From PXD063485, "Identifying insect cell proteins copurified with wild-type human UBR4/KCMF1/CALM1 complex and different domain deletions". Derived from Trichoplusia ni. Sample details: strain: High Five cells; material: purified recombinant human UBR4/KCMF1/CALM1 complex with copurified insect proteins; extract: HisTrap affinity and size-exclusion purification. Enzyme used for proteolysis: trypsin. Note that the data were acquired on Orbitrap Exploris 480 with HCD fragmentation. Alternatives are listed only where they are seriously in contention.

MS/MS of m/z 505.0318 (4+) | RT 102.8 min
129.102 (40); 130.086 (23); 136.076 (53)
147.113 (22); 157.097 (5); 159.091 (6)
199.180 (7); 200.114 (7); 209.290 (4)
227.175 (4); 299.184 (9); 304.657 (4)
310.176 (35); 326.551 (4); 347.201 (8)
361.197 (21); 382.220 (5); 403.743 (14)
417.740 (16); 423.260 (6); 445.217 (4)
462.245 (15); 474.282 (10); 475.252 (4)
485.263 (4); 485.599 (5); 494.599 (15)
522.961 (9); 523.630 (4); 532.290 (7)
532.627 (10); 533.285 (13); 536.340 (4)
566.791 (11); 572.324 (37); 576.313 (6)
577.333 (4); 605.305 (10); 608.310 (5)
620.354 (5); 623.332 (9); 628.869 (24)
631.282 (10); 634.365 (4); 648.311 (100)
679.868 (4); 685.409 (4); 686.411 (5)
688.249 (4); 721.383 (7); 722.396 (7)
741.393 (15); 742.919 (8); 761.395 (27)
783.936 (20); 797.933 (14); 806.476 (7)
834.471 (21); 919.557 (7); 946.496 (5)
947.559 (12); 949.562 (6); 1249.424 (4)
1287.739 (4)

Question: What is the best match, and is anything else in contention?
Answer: (+43.01)-RVYADILHRWQLIYK - very likely, 85%

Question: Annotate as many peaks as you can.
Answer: 129.102 is y1-18, 130.086 is y1-17, 136.076 is immonium Y, 147.113 is y1, 159.091 is immonium W, 199.180 is int IL-28, 200.114 is b1, 227.175 is int IL, 299.184 is b2, 310.176 is y2, 423.260 is y3, 445.217 is b3-17, 462.245 is b3, 494.599 is b11^3+, 532.290 is b12^3+, 532.627 is b12^3+ 13C, 533.285 is b4, 536.340 is y4, 572.324 is y8^2+, 620.354 is y9-17^2+, 628.869 is y9^2+, 631.282 is b5-17, 648.311 is b5, 685.409 is y10^2+, 741.393 is b11^2+, 742.919 is y11^2+, 761.395 is b6, 797.933 is b12^2+

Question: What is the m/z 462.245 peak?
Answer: m/z 462.245: b3, the first 3 residues (RVY), charge 1+.